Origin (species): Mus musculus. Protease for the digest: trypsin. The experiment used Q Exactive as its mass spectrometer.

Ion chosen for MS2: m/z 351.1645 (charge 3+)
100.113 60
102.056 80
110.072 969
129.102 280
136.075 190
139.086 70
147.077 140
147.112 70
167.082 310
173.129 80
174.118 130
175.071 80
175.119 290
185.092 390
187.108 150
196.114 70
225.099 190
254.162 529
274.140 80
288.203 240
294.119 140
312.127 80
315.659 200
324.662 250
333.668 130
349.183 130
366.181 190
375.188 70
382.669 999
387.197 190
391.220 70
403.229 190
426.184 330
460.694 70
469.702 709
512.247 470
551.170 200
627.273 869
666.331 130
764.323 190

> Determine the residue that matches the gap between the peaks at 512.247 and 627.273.
The observed gap, 115.026, agrees with the residue mass of aspartate (D), 115.027.

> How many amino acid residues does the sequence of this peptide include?
Residue count: 9.

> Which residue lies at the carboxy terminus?
Arginine (R)

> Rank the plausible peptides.
LSSHDYSSR, 99%

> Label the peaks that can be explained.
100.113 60 unassigned
102.056 80 unassigned
110.072 969 imm(H)
129.102 280 unassigned
136.075 190 imm(Y)
139.086 70 unassigned
147.077 140 internal SS-28
147.112 70 unassigned
167.082 310 unassigned
173.129 80 a2
174.118 130 unassigned
175.071 80 internal SS
175.119 290 y1
185.092 390 unassigned
187.108 150 unassigned
196.114 70 unassigned
225.099 190 internal SH
254.162 529 unassigned
274.140 80 unassigned
288.203 240 unassigned
294.119 140 unassigned
312.127 80 unassigned
315.659 200 unassigned
324.662 250 unassigned
333.668 130 unassigned
349.183 130 y3
366.181 190 unassigned
375.188 70 unassigned
382.669 999 y6(2+)
387.197 190 unassigned
391.220 70 unassigned
403.229 190 unassigned
426.184 330 y7(2+)
460.694 70 y8-18(2+)
469.702 709 y8(2+)
512.247 470 y4
551.170 200 unassigned
627.273 869 y5
666.331 130 unassigned
764.323 190 unassigned

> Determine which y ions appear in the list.
y1, y3, y4, y5, y6, y7 and y8.

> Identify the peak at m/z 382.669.
The ion observed at m/z 382.669 is y6(2+). It represents the last 6 residues (HDYSSR), charge 2+.

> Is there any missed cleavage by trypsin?
None were missed.